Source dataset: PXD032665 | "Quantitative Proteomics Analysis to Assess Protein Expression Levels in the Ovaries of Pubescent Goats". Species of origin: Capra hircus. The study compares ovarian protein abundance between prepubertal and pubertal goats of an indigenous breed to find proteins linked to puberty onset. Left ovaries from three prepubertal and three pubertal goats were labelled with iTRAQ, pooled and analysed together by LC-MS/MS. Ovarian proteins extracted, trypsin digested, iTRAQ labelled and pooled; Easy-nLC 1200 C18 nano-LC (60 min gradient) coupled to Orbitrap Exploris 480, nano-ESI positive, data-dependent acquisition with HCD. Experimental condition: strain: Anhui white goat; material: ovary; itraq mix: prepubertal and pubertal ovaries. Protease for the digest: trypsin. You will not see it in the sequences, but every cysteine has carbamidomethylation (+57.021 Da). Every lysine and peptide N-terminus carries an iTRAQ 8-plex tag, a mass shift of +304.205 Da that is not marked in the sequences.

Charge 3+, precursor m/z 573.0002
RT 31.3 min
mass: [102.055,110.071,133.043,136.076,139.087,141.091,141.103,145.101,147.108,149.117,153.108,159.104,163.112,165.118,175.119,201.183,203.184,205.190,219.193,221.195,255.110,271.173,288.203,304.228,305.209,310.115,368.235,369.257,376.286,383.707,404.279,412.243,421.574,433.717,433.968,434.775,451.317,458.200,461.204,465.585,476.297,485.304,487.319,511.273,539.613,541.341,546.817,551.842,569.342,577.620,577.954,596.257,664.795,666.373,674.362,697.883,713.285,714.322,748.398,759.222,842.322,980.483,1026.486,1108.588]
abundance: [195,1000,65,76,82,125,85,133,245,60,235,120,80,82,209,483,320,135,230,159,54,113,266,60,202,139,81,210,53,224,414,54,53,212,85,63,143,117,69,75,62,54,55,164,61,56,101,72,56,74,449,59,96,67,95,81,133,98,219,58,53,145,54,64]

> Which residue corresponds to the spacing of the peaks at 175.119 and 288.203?
Between the peaks lies a gap of 113.084, matching leucine or isoleucine (L/I), for which the residue mass is 113.084.

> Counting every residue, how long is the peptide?
It contains 9 residues.

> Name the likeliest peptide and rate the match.
KMTPAYEIR (near certain, 99%)

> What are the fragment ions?
102.055 is Imm-E, 136.076 is Imm-Y, 175.119 is y1, 271.173 is y2-NH3, 288.203 is y2, 305.209 is cleaved tag, 369.257 is b1++, 434.775 is b2++, 476.297 is b3-H2O++, 485.304 is b3++, 569.342 is b5++, 748.398 is y6, 980.483 is y8

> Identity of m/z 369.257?
For m/z 369.257, the assignment is b1++: the first residue (K), charge 2+.

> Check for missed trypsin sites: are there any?
The peptide has 1, after K1.